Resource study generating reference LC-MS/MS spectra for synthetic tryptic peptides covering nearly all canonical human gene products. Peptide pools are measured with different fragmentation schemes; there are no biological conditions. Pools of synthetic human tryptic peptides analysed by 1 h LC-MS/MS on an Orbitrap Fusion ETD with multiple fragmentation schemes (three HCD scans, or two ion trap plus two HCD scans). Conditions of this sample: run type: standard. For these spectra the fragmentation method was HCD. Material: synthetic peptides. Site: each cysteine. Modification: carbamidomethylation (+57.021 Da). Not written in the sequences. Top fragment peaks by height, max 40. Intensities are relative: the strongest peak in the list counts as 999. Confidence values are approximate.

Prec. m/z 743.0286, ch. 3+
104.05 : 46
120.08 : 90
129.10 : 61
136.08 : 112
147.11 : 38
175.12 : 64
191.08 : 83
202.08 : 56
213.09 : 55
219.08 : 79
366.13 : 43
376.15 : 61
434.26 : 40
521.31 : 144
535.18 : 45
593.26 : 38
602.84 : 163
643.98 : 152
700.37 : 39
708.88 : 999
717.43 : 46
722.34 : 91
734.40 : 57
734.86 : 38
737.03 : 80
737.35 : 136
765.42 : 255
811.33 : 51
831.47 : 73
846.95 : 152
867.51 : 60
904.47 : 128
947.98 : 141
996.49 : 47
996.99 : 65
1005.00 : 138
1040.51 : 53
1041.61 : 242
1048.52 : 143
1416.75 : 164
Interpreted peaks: 175.12 y1; 717.43 y6; 831.47 y7; 1041.61 y9; 521.31 y9^2; 602.84 y10^2; 1416.75 y12; 708.88 y12^2; 765.42 y13^2; 846.95 y14^2; 904.47 y15^2; 947.98 y16^2; 1005.00 y17^2; 1048.52 y18^2; 219.08 b2; 535.18 b5; 811.33 b7; 700.37 y12-NH3^2; 996.49 y17-NH3^2; 191.08 a2; 737.03 prec-H2O^3; 737.35 prec-NH3^3; 202.08 int SN; 213.09 int PD; 366.13 int SDY; 376.15 int PDY; 104.05 imm M; 136.08 imm Y; 996.99 y17-NH3^2 iso1
Top hit: MSNSDYLPDYPLNSDLVKR
Match probability: 99%
Other contenders: none
Modified residues: none; Calculated monoisotopic mass: 2226.0627 Da; Explained intensity: 84%; Bonds covered: 12 of 18; Residues whose order the peaks leave open: P8-D9, P11-L12, S14-K18